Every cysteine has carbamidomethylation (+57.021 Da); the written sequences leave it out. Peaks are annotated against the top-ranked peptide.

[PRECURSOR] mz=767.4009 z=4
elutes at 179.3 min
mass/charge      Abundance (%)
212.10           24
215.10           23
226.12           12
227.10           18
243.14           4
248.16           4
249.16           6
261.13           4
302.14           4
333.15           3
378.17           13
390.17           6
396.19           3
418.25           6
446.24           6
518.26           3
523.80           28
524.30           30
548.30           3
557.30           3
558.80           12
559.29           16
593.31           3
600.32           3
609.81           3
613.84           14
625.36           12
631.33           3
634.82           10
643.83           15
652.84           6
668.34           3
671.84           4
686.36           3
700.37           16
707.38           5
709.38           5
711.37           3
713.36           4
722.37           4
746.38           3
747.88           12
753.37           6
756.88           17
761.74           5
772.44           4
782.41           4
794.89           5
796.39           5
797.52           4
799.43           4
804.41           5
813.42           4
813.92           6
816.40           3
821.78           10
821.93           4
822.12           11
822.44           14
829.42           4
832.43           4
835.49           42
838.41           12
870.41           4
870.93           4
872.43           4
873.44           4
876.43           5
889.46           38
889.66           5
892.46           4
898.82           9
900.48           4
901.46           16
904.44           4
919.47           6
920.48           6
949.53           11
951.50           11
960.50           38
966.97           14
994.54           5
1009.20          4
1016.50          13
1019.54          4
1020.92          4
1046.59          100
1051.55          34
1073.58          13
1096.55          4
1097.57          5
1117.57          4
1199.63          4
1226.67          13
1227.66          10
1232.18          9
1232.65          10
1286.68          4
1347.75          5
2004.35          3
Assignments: b2 215.10, y2 248.16, b3 378.17, int. YPE 390.17, y7(2+) 418.25, y9(2+) 523.80, y4 524.30, y5 625.36, b14(2+) 747.88, b15(2+) 796.39, y23(3+) 821.78, y15-NH3(2+) 821.93, y7 835.49, y8 949.53, y26(3+) 951.50, y9 1046.59, y23(2+) 1232.18, y12 1347.75
Candidate sequences:
1. DVYPEPPSRTPAPSPQTSLPNPITYLTK	probable
Modified residues: none; Formula: C139H216N34O44; Precursor error: +1.1 ppm; Matched intensity: 34%; Source protein: NADH dehydrogenase [ubiquinone] 1 beta subcomplex subunit 10 (Ndufb10, Q9DCS9); Taxon: Mus musculus

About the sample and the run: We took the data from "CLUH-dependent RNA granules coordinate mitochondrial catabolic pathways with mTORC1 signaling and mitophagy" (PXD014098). The sample originates from Mus musculus. Conditions of this sample: material: primary hepatocytes; genotype: liver-specific Cluh knockout. Proteolysis: trypsin. Instrument = Q Exactive; fragmentation = HCD.